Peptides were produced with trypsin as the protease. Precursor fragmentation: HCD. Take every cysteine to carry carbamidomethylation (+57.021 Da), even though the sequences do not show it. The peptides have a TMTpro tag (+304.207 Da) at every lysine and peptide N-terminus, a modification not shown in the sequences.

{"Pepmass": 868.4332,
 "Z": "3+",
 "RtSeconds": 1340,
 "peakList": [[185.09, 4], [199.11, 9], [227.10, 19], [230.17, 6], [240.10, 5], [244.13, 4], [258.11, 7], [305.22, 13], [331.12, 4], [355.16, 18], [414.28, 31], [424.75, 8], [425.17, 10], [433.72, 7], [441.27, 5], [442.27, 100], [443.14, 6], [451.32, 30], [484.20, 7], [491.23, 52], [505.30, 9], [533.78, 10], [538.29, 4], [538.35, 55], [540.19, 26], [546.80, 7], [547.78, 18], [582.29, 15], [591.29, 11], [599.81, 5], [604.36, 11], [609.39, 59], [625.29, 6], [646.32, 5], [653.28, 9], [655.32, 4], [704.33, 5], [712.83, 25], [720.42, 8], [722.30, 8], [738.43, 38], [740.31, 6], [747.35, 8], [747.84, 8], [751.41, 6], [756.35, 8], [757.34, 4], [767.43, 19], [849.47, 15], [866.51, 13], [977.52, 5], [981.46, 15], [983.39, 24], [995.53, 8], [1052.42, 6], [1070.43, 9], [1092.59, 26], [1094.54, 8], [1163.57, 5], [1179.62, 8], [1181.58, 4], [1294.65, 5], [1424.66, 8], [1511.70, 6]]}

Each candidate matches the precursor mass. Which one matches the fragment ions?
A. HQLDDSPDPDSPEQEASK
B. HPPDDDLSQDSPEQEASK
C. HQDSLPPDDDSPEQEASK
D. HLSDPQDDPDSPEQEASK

The answer is B.

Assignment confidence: 99%
Peak assignments:
- 442.27: b1
- 609.39: y3
- 538.35: y2
- 491.23: b6²⁺
- 738.43: y4
- 414.28: a1
- 451.32: y1
- 1092.59: y7
- 540.19: int(PPDDD)
- 712.83: b10²⁺
- 227.10: int(PE)
- 547.78: b7²⁺
- 355.16: int(PEQ)
- 981.46: b6
- 582.29: b8-H2O²⁺
- 849.47: y5-NH3
- 305.22: intact tag
- 591.29: b8²⁺
- 425.17: int(PPDD)
- 653.28: int(PPDDDL)
- 199.11: int(PE-CO)
- 1179.62: y8
- 747.84: b11-NH3²⁺
- 747.35: b11-H2O²⁺
- 756.35: b11²⁺
- 1094.54: b7
- 995.53: y6
- 424.75: y5-H2O²⁺
- 720.42: y4-H2O
- 1424.66: b10
- 546.80: y7²⁺
- 433.72: b5²⁺
- 484.20: int(PEQE)
- 258.11: int(EQ)
- 1511.70: b11
- 751.41: b4
- 443.14: int(PDDD)
- 240.10: int(EQ-H2O)
- 646.32: b9-H2O²⁺
- 977.52: y6-H2O
- 1294.65: y9
- 1163.57: b8-H2O
- 704.33: b10-NH3²⁺
- 1181.58: b8
- 655.32: b9²⁺
- 185.09: int(SP)
- 331.12: int(SQD)